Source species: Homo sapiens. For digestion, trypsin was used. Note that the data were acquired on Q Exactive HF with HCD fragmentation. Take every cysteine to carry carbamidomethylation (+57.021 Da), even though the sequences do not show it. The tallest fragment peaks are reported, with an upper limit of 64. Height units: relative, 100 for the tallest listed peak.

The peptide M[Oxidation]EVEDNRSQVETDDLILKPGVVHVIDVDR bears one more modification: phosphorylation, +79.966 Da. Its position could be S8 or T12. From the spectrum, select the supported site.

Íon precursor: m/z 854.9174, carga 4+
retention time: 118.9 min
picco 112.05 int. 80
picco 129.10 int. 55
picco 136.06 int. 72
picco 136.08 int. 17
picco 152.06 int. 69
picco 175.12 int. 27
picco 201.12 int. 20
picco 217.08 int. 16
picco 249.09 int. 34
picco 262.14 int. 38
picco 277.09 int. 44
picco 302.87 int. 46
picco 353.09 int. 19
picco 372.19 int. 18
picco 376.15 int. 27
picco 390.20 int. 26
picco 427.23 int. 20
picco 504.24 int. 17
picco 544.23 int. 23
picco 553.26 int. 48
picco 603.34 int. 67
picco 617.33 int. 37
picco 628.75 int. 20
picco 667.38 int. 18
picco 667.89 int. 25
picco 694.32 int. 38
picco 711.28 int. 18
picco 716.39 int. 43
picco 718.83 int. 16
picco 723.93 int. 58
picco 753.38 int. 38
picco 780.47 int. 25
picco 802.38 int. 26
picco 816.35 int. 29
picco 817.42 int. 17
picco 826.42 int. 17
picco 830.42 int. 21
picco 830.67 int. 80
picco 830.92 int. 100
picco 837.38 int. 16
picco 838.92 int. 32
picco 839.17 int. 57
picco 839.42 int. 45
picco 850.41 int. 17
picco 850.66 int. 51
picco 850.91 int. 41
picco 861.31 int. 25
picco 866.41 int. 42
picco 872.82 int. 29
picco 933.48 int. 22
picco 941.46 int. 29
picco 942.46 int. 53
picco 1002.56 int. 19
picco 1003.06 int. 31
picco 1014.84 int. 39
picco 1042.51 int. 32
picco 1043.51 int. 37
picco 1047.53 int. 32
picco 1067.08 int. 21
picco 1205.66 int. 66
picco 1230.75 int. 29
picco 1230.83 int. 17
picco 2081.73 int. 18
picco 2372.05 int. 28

The peptide is M[Oxidation]EVEDNRS[Phospho]QVETDDLILKPGVVHVIDVDR; the site is S8. Putting the modification on S8 matches y18(2+) at 1002.56 and y19(2+) at 1067.08; putting it on T12 does not.

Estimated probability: 99%
Fragment matches:
- 830.92: precursor-H3PO4(4+)+2i
- 830.67: precursor-H3PO4(4+)+i
- 603.34: y11(2+)
- 1205.66: y11
- 723.93: y13(2+)
- 839.17: precursor-CH4SO(4+)+i
- 850.66: precursor-NH3(4+)
- 839.42: precursor-CH4SO(4+)+2i
- 277.09: b2
- 716.39: y6
- 850.91: precursor-NH3(4+)+i
- 617.33: y5
- 249.09: a2
- 1047.53: y27(3+)
- 838.92: precursor-CH4SO(4+)
- 1003.06: y18(2+)+i
- 872.82: b14(2+)
- 376.15: b3
- 175.12: y1
- 780.47: y14(2+)
- 667.89: y12(2+)+i
- 544.23: b9-H3PO4(2+)
- 1067.08: y19(2+)
- 830.42: precursor-H3PO4(4+)
- 427.23: y7(2+)
- 1002.56: y18(2+)
- 667.38: y12(2+)
- 372.19: y3-NH3
- 504.24: y4
- 850.41: precursor-H2O(4+)